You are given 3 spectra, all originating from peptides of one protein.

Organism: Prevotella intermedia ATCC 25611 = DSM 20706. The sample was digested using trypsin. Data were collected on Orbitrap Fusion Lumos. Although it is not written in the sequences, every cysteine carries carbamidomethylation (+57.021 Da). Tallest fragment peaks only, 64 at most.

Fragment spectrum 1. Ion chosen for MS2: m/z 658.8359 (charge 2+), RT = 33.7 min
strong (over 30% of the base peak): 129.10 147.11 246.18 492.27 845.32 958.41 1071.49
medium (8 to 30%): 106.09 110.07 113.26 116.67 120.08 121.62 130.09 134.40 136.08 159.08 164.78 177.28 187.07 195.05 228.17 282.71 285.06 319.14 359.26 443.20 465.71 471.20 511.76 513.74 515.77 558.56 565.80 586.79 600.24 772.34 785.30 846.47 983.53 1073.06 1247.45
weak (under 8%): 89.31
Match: GEFHEMNIIVK, secure, 99%
Ions assigned: 110.07 [Imm-H], 120.08 [Imm-F], 129.10 [y1-H2O], 130.09 [y1-NH3], 147.11 [y1], 159.08 [a2], 187.07 [b2], 228.17 [y2-H2O], 246.18 [y2], 359.26 [y3], 443.20 [a4], 471.20 [b4], 492.27 [y8^2+], 565.80 [y9^2+], 600.24 [b5], 845.32 [b7], 846.47 [y7], 958.41 [b8], 983.53 [y8], 1071.49 [b9]

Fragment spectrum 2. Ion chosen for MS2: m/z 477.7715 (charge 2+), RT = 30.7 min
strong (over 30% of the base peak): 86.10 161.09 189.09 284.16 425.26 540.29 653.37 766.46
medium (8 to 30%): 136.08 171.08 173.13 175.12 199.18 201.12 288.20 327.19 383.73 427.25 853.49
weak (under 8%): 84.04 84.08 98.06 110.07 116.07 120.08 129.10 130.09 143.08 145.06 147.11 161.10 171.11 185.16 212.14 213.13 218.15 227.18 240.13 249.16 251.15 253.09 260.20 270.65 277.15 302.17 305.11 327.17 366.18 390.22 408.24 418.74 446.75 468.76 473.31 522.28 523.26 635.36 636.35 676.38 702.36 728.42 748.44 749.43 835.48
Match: TSLLDHIR, secure, 99%
Ions assigned: 86.10 [Imm-L/I], 110.07 [Imm-H], 161.09 [a2], 171.08 [b2-H2O], 173.13 [internal-SL-CO], 175.12 [y1], 189.09 [b2], 199.18 [internal-LL-CO], 201.12 [internal-SL], 227.18 [internal-LL], 251.15 [internal-HI], 253.09 [internal-DH], 270.65 [y4^2+], 284.16 [b3-H2O], 288.20 [y2], 302.17 [b3], 327.19 [y5^2+], 366.18 [internal-LDH], 383.73 [y6^2+], 408.24 [y3-NH3], 425.26 [y3], 427.25 [y7^2+], 468.76 [prec-H2O^2+], 522.28 [y4-H2O], 523.26 [y4-NH3], 540.29 [y4], 635.36 [y5-H2O], 636.35 [y5-NH3], 653.37 [y5], 748.44 [y6-H2O], 749.43 [y6-NH3], 766.46 [y6], 835.48 [y7-H2O], 853.49 [y7]

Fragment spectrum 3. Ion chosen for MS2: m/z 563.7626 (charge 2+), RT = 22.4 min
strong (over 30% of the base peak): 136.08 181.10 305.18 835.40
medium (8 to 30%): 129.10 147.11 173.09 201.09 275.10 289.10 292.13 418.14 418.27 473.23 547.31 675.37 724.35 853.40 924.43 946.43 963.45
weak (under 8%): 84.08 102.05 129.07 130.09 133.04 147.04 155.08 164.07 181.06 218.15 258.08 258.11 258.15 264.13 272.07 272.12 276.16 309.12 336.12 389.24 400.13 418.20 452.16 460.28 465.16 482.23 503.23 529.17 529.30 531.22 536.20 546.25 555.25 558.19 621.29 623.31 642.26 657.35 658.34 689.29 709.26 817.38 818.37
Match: YQCQEISAK, secure, 99%
Ions assigned: 84.08 [Imm-K-NH3], 102.05 [Imm-E], 129.10 [y1-H2O], 130.09 [y1-NH3], 133.04 [Imm-C(cam)], 136.08 [Imm-Y], 147.11 [y1], 218.15 [y2], 258.11 [internal-QE], 264.13 [a2], 275.10 [b2-NH3], 289.10 [internal-QC], 292.13 [b2], 305.18 [y3], 400.13 [internal-CQE-H2O], 418.14 [internal-CQE], 418.20 [y7^2+], 418.27 [y4], 452.16 [b3], 473.23 [y8-H2O^2+], 482.23 [y8^2+], 529.30 [y5-H2O], 531.22 [internal-CQEI], 547.31 [y5], 555.25 [prec-NH3^2+], 657.35 [y6-H2O], 658.34 [y6-NH3], 675.37 [y6], 709.26 [b5], 817.38 [y7-H2O], 818.37 [y7-NH3], 835.40 [y7], 946.43 [y8-NH3], 963.45 [y8]

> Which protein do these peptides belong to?
Translation initiation factor IF-2 (infB, A0A2D3LIT6).

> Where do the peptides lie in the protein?
TSLLDHIR (478-485), YQCQEISAK (602-610), GEFHEMNIIVK (758-768).

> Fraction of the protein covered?
Sequence coverage: 28/963 residues, 3%.